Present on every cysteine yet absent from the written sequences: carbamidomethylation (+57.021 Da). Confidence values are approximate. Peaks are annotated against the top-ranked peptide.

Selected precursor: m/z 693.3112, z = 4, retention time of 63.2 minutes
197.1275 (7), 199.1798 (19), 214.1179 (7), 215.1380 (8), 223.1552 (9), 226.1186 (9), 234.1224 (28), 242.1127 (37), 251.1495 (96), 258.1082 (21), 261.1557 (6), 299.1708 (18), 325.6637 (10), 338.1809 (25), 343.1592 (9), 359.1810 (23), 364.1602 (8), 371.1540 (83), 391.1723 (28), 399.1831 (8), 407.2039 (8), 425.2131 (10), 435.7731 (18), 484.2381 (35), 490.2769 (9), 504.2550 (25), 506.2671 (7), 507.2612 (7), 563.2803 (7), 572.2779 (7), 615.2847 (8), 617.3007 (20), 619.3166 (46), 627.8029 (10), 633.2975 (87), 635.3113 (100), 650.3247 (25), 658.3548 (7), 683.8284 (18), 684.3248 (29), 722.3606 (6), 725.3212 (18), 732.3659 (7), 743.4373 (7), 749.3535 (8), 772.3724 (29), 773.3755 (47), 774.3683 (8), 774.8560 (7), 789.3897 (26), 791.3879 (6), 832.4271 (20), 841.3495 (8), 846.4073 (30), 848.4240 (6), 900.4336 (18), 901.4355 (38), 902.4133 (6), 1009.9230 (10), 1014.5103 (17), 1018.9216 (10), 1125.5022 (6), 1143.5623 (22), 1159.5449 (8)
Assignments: 506.2671 [y3 +IW[+31.9898]R], 635.3113 [y4 +E], 848.4240 [y7 +GGV], 251.1495 [b2 +LH], 338.1809 [b3 +S], 425.2131 [b4 +S], 650.3247 [b6 +PQ], 325.6637 [b6²⁺], 399.1831 [b7²⁺ +M[+15.9949]], 725.3212 [b13²⁺], 774.8560 [b14²⁺ +V], 1018.9216 [b20²⁺], 617.3007 [y4-H2O], 359.1810 [y5-NH3²⁺], 774.3683 [y6-NH3], 407.2039 [b4-H2O], 504.2550 [b5-H2O], 633.2975 [b6-NH3], 1009.9230 [b20-H2O²⁺], 223.1552 [a2], 214.1179 [internal GGV], 343.1592 [internal GGVE]
First choice: LHSSPQM[+15.9949]AAQHNMVDDGSGGVEIW[+31.9898]R
Reliability: doubtful, 30%
Alternative assignments: LHSSPQMAAQHNM[+15.9949]VDDGSGGVEIW[+31.9898]R (doubtful, 5%)
Measured neutral mass: 2769.216 Da

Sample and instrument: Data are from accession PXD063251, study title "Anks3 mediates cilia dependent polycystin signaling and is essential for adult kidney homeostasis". The sample originates from Mus musculus. Experimental condition: strain: Pkd1 flox/flox; Pax8rtTA; TetOCre; material: primary kidney cell culture; extract: anti-Anks3 immunoprecipitate, 75 kDa gel band. Peptides were generated by digestion with trypsin. Acquisition instrument: Q Exactive Plus.